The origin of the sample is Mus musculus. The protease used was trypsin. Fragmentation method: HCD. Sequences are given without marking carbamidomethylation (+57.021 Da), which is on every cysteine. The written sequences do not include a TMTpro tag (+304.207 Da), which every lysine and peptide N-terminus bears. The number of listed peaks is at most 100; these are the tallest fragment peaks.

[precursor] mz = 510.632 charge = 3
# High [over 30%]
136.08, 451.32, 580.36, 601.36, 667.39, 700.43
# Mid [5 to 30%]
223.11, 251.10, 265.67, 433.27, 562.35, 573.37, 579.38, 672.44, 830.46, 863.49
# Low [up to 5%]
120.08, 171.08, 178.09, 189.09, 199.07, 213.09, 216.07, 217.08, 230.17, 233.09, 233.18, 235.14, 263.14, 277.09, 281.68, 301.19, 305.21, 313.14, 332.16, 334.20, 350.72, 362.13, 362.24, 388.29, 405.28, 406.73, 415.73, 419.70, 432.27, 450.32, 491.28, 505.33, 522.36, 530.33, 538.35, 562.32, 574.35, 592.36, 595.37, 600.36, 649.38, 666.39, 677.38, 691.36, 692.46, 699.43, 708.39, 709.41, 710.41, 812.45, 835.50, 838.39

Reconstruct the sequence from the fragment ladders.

With m/z 510.632 and charge 3+, the precursor has a neutral mass of 1528.874 Da.

Series: y; read from: C-terminus; start: water plus a proton (19.018):
y1 451.32: +432.30 = K(+304.21)
y2 580.36: +129.04 = E
y3 667.39: +87.03 = S
y4 830.46: +163.07 = Y
What is left from the last y ion to MH+: 699.42 = a gap (residues unknown)

The b series is read from the N-terminus and starts from a proton (1.007):
b1 362.24: +361.23 = G with the terminal +304.21
b2 433.27: +71.03 = A
b3 530.33: +97.06 = P
b4 601.36: +71.03 = A
b5 700.43: +99.07 = V
b6 863.49: +163.06 = Y
From the end of the b ladder to the whole peptide (MH+, less water): 648.38 = a gap (residues unknown)

The peptide matched here is GAPAVYSEK; its mass is calculated as 1528.875 Da.

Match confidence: 0.99
Labelled peaks:
m/z 136.08: immonium Y
m/z 189.09: int. SE-CO
m/z 199.07: int. SE-H2O
m/z 217.08: int. SE
m/z 223.11: int. YS-CO
m/z 233.09: int. YS-H2O
m/z 235.14: int. VY-CO
m/z 251.10: int. YS
m/z 263.14: int. VY
m/z 281.68: y2-H2O++
m/z 305.21: intact tag
m/z 334.20: y3++
m/z 362.24: b1
m/z 405.28: a2
m/z 406.73: y4-H2O++
m/z 415.73: y4++
m/z 433.27: b2
m/z 451.32: y1
m/z 530.33: b3
m/z 562.35: y2-H2O
m/z 573.37: a4
m/z 580.36: y2
m/z 601.36: b4
m/z 649.38: y3-H2O
m/z 667.39: y3
m/z 672.44: a5
m/z 700.43: b5
m/z 812.45: y4-H2O
m/z 830.46: y4
m/z 835.50: a6
m/z 863.49: b6